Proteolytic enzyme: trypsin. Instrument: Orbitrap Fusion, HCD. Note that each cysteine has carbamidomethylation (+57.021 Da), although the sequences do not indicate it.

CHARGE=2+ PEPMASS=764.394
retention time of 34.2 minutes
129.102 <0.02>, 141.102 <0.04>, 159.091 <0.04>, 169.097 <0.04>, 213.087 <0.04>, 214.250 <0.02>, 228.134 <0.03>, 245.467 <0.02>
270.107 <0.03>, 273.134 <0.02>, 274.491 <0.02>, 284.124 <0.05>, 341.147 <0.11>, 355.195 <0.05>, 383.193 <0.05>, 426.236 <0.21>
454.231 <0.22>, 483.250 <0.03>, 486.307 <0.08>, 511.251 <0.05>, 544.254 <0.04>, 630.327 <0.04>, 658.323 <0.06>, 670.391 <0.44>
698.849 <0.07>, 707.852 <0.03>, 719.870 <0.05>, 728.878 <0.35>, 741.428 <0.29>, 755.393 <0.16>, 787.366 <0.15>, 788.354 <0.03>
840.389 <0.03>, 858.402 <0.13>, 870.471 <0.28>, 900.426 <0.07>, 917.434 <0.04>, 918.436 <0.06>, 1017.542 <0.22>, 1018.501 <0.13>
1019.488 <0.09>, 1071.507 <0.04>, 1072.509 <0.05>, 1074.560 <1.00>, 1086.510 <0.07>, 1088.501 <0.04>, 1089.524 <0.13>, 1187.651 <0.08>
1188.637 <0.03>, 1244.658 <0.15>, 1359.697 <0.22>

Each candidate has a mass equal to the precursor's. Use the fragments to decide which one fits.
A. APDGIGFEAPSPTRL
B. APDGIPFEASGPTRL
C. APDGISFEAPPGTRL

Answer A: APDGIGFEAPSPTRL. A count of matched b and y ions gives 19 for A, 11 for B and 10 for C.

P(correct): 99%
Explained peaks:
- 141.102: a2
- 169.097: b2
- 213.087: internal PD
- 228.134: internal GIG
- 270.107: internal PDG
- 284.124: b3
- 341.147: b4
- 383.193: internal PDGI
- 426.236: a5
- 454.231: b5
- 486.307: y4
- 511.251: b6
- 630.327: a7
- 658.323: b7
- 670.391: y6
- 698.849: b14++
- 719.870: y14-H2O++
- 728.878: y14++
- 741.428: y7
- 755.393: precursor-H2O++
- 787.366: b8
- 840.389: b9-H2O
- 858.402: b9
- 870.471: y8
- 1017.542: y9
- 1074.560: y10
- 1187.651: y11
- 1244.658: y12
- 1359.697: y13